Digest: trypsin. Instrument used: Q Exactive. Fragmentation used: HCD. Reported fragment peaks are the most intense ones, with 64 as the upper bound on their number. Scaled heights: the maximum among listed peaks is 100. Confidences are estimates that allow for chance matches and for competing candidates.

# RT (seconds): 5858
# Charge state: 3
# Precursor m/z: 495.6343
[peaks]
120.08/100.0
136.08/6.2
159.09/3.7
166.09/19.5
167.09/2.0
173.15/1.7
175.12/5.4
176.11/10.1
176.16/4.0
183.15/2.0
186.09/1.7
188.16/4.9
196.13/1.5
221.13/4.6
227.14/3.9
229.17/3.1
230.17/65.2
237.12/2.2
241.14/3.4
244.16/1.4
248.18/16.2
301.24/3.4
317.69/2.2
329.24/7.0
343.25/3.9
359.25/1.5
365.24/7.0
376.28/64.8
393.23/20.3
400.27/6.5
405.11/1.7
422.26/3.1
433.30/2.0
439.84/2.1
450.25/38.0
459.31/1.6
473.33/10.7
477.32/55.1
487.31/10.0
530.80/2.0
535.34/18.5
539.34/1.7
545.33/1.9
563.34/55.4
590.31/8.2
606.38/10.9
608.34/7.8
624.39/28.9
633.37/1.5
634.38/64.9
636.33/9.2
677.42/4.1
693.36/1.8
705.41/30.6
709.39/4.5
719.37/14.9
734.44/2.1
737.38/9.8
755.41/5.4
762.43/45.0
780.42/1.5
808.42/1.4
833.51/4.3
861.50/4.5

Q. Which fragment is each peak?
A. 120.08 is F immonium | 136.08 is Y immonium | 230.17 is cleaved tag | 359.25 is y(1)-17 | 365.24 is a(1) | 376.28 is y(1) | 393.23 is b(1) | 422.26 is a(2) | 450.25 is b(2) | 459.31 is y(2)-18 | 477.32 is y(2) | 535.34 is a(3) | 545.33 is b(3)-18 | 563.34 is b(3) | 606.38 is y(3)-18 | 624.39 is y(3) | 634.38 is b(4) | 677.42 is a(5) | 705.41 is b(5) | 734.44 is a(6) | 762.43 is b(6) | 833.51 is y(6)-18 | 861.50 is b(7)

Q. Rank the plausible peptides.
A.
1. [TMT6plex]-YGLAAGVFTK[TMT6plex] 99%

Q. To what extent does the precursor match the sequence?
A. theoretical_mz=495.6341; error=+0.4 ppm.

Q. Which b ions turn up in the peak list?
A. b1, b2, b3, b4, b5, b6 and b7.

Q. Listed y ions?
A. y1, y2 and y3.

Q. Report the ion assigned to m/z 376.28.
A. The peak at m/z 376.28 comes from y(1), that is, the last residue (K), charge 1+.